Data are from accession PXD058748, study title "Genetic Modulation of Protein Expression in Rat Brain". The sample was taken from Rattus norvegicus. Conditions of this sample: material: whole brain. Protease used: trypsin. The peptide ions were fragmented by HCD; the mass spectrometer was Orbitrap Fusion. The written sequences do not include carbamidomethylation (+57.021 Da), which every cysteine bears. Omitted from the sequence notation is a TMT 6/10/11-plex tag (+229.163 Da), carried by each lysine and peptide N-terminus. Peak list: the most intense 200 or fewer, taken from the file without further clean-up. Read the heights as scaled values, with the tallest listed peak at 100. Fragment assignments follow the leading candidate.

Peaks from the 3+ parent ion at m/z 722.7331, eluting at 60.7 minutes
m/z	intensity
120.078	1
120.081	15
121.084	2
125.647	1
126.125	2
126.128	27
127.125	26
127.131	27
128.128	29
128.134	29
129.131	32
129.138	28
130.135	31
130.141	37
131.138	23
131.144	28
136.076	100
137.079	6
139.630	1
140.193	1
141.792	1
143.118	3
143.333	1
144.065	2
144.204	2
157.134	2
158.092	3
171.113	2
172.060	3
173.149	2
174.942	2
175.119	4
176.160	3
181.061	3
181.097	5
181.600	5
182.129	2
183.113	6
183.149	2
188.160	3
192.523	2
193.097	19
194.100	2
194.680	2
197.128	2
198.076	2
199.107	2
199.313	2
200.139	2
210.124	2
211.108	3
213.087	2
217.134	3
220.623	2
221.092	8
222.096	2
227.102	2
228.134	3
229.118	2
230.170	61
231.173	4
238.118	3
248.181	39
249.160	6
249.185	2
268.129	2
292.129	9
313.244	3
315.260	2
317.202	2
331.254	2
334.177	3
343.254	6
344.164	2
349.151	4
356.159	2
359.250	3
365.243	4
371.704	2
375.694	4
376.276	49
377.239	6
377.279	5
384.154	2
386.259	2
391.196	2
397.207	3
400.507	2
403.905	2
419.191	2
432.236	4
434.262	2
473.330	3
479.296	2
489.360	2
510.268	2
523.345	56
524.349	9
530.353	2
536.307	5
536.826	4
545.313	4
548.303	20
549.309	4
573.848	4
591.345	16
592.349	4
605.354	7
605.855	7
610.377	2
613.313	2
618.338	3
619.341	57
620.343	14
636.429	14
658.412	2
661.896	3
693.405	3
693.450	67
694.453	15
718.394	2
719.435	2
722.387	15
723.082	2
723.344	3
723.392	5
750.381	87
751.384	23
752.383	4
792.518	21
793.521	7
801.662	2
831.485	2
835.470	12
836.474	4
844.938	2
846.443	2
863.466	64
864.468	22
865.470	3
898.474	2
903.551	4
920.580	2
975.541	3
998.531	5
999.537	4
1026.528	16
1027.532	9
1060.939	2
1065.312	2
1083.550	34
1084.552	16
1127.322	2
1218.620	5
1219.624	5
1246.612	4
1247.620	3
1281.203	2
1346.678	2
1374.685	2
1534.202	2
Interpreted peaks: 376.276 (y(1) +K) | 523.345 (y(2) +F) | 636.429 (y(3) +L) | 693.450 (y(4) +G) | 792.518 (y(5) +V) | 920.580 (y(6) +Q) | 377.239 (b(1) +F) | 434.262 (b(2) +G) | 548.303 (b(3) +N) | 619.341 (b(4) +A) | 750.381 (b(5) +M) | 863.466 (b(6) +L) | 1026.528 (b(7) +Y) | 1083.550 (b(8) +G) | 1246.612 (b(9) +Y) | 1374.685 (b(10) +Q) | 359.250 (y(1)-NH3) | 903.551 (y(6)-NH3) | 846.443 (b(6)-NH3) | 591.345 (a(4)) | 722.387 (a(5)) | 835.470 (a(6)) | 998.531 (a(7)) | 1218.620 (a(9)) | 1346.678 (a(10)) | 143.118 (internal-GL-CO) | 171.113 (internal-GL) | 193.097 (internal-YG-CO) | 200.139 (internal-QV-CO) | 221.092 (internal-YG) | 228.134 (internal-QV) | 292.129 (internal-YQ) | 334.177 (internal-LYG) | 349.151 (internal-GYQ) | 384.154 (internal-YGY) | 391.196 (internal-YQV) | 120.081 (F immonium) | 136.076 (Y immonium) | 230.170 (whole tag) | 126.125 (tag reporter) | 126.128 (tag reporter) | 127.125 (tag reporter) | 127.131 (tag reporter) | 128.128 (tag reporter) | 128.134 (tag reporter) | 129.131 (tag reporter) | 129.138 (tag reporter) | 130.135 (tag reporter) | 130.141 (tag reporter) | 131.138 (tag reporter) | 131.144 (tag reporter) | 121.084 (F immonium iso1) | 137.079 (Y immonium iso1) | 194.100 (internal-YG-CO iso1) | 222.096 (internal-YG iso1) | 231.173 (whole tag iso1) | 377.279 (y(1) iso1) | 524.349 (y(2) iso1) | 549.309 (b(3) iso1) | 592.349 (a(4) iso1) | 620.343 (b(4) iso1) | 694.453 (y(4) iso1) | 723.392 (a(5) iso1) | 751.384 (b(5) iso1) | 752.383 (b(5) iso2) | 793.521 (y(5) iso1) | 836.474 (a(6) iso1) | 864.468 (b(6) iso1) | 865.470 (b(6) iso2) | 999.537 (a(7) iso1) | 1027.532 (b(7) iso1) | 1084.552 (b(8) iso1) | 1219.624 (a(9) iso1) | 1247.620 (b(9) iso1)
Best hit: FGNAMLYGYQVGLFK (confident)
Monoisotopic mass: 2165.1749 Da; Bond coverage: 14 of 14; Organism: Rattus norvegicus; Neutral mass: 2165.177 Da